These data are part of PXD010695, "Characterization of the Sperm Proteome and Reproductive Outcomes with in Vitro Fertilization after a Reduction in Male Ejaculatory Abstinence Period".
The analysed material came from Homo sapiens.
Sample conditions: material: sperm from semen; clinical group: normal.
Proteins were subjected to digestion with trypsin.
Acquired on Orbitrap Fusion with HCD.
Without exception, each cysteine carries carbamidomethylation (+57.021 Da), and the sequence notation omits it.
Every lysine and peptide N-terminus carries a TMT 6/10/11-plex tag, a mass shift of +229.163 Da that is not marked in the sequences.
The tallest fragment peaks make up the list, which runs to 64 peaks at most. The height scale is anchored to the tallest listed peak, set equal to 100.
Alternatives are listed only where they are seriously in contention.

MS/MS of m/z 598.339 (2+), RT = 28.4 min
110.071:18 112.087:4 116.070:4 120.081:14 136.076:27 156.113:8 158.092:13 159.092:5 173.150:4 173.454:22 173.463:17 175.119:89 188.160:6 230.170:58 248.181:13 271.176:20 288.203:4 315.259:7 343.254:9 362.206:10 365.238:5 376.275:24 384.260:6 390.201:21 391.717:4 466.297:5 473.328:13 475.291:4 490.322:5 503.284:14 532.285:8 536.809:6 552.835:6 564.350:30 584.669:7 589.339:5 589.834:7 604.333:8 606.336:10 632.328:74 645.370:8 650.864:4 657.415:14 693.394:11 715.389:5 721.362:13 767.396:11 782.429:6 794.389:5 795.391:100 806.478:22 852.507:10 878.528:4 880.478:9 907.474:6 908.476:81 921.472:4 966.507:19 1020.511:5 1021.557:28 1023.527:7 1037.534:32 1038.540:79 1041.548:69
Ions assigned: 175.119 (y1 +R) | 288.203 (y2 +L) | 564.350 (y4 +YL) | 693.394 (y5 +E) | 806.478 (y6 +L) | 390.201 (b1 +C) | 503.284 (b2 +L) | 632.328 (b3 +E) | 795.391 (b4 +Y) | 908.476 (b5 +L) | 1021.557 (b6 +L) | 158.092 (y1-17) | 271.176 (y2-17) | 384.260 (y3-17) | 362.206 (a1) | 475.291 (a2) | 604.333 (a3) | 767.396 (a4) | 880.478 (a5) | 589.339 (precursor-18(2+)) | 112.087 (imm R-17) | 136.076 (imm Y) | 230.170 (intact tag)
Candidate peptides:
  CLEYLLR (prob. 99%)
Monoisotopic mass: 1194.6634 Da | From protein: Serine/threonine-protein phosphatase 6 regulatory ankyrin repeat subunit A (ANKRD28, O15084) | Location: 487-493 | Neutral mass: 1194.663 Da | Residues the ladder does not order: none